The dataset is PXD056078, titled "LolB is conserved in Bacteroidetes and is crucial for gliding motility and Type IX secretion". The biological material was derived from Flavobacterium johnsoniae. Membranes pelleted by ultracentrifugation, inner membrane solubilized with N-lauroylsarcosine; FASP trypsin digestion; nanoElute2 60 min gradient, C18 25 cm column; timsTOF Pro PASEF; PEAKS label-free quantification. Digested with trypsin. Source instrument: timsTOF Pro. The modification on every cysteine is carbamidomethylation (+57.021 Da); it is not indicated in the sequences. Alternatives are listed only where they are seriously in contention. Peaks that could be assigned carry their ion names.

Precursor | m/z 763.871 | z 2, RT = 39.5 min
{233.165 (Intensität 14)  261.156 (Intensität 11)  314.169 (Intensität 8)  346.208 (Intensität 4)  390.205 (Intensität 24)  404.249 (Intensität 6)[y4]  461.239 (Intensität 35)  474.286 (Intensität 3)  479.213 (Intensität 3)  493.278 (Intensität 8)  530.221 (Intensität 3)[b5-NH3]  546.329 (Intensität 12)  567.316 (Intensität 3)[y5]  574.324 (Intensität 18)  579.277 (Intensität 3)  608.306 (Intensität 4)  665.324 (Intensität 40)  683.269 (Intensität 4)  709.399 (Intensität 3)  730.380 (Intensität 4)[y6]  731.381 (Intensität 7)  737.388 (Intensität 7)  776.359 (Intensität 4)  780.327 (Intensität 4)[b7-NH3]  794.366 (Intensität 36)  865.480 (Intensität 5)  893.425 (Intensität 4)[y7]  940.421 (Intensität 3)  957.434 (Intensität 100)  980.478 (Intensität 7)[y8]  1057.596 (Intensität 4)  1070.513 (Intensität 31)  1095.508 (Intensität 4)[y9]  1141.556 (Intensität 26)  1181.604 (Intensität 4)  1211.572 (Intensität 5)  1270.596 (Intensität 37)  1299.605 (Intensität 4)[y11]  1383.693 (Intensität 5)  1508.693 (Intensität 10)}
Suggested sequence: LNGFDSYYYSLGK
Probability correct: 90%
Lower-ranked matches: none close
Mods: none; Theoretical neutral mass: 1525.7089 Da; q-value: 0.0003; From protein: Uncharacterized protein (Fjoh_4154, A5FCA6); Taxon: Flavobacterium johnsoniae